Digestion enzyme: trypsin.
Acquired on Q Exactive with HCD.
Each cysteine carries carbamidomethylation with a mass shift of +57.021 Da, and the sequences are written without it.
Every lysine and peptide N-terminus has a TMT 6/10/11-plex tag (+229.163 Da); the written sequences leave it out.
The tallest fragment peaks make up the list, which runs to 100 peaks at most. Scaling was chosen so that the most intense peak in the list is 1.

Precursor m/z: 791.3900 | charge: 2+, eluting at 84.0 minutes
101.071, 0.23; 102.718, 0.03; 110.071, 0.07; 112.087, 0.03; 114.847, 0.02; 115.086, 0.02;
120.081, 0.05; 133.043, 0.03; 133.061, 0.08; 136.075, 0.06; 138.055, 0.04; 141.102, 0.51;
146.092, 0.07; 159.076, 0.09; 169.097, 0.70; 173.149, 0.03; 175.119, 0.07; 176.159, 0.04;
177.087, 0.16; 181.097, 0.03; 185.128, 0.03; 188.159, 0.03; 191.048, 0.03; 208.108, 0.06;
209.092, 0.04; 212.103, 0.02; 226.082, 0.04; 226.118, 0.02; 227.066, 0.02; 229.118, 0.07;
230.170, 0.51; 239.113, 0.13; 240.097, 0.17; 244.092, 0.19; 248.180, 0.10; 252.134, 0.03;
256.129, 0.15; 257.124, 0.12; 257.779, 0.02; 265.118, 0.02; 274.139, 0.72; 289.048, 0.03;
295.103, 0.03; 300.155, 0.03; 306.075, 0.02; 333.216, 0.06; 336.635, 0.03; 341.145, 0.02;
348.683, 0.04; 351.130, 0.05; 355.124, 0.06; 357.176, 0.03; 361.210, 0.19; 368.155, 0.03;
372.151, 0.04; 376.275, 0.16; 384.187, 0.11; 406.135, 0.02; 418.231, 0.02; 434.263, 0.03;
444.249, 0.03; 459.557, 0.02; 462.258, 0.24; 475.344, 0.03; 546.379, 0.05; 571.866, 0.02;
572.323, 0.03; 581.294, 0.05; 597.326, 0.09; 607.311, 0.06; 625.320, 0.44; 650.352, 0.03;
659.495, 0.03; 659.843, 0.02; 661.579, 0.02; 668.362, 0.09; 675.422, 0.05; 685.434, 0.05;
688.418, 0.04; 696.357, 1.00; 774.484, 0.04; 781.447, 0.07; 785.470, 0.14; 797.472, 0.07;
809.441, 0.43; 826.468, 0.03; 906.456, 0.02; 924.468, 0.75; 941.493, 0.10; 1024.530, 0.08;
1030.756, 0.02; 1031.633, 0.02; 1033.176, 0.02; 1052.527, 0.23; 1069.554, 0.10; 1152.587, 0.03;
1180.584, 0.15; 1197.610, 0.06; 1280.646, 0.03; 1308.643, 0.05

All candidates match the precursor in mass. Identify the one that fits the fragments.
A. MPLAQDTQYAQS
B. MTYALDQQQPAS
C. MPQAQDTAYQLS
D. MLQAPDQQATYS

B
Tally of matched b and y ions: 1 for A, 11 for B, 2 for C and 1 for D.

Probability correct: 0.99
Annotation: 101.071: Imm-Q, 136.075: Imm-Y, 141.102: int PA-CO, 159.076: y2-H2O, 169.097: int PA, 177.087: y2, 185.128: int AL, 226.118: int QP, 229.118: int LD, 230.170: whole tag, 244.092: int DQ, 256.129: y3-H2O, 257.124: int QQ, 265.118: int TY, 274.139: y3, 300.155: int ALD, 333.216: a1, 357.176: int LDQ, 361.210: b1, 372.151: int DQQ, 384.187: y4-H2O, 434.263: a2, 444.249: b2-H2O, 462.258: b2, 597.326: a3, 607.311: b3-H2O, 625.320: b3, 668.362: a4, 696.357: b4, 781.447: a5, 809.441: b5, 906.456: b6-H2O, 924.468: b6, 1024.530: a7, 1052.527: b7, 1152.587: a8, 1180.584: b8, 1280.646: a9, 1308.643: b9